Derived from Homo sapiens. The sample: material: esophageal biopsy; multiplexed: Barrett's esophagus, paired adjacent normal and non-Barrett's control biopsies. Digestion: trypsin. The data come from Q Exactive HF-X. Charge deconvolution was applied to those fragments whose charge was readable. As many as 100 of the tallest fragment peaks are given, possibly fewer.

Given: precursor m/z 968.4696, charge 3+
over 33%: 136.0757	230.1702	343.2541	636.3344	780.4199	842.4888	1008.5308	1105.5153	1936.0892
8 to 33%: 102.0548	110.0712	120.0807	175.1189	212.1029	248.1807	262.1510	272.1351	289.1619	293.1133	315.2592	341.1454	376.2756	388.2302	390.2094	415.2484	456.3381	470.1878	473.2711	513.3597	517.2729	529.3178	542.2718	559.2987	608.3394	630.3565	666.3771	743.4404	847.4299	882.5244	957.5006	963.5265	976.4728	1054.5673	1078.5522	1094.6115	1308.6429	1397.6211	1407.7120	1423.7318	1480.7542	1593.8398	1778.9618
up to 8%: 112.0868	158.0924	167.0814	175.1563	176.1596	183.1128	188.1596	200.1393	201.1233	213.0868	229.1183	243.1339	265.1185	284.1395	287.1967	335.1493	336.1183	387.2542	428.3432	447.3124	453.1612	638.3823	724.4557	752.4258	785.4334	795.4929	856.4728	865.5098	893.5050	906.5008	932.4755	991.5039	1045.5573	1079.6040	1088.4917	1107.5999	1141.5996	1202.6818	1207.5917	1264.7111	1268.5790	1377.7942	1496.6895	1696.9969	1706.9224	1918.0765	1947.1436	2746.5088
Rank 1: (+229.16)-WGYPNEEYEVVTEDGYILEVNR [almost certain, 99%]
Mods: a TMT 6/10/11-plex tag on the N-terminus; Chemical formula: C129[13C]4H192N29[15N]O43; Monoisotopic mass: 2902.3864 Da; Matched intensity: 37%; Protein: Gastric triacylglycerol lipase (LIPF, P07098); Cleavage: one end was not made by the enzyme
Peaks accounted for: 102.0548 immonium E; 112.0868 immonium R-NH3; 136.0757 immonium Y; 158.0924 y1-NH3; 175.1189 y1; 230.1702 tag ion; 272.1351 y2-NH3; 289.1619 y2; 336.1183 internal DGY; 341.1454 internal PNE; 388.2302 y3; 470.1878 internal PNEE; 473.2711 b2; 517.2729 y4; 608.3394 a3; 630.3565 y5; 636.3344 b3; 743.4404 y6; 847.4299 b5; 906.5008 y7; 963.5265 y8; 976.4728 b6; 1078.5522 y9; 1088.4917 b7-NH3; 1105.5153 b7; 1207.5917 y10; 1268.5790 b8; 1308.6429 y11; 1397.6211 b9; 1407.7120 y12; 1496.6895 b10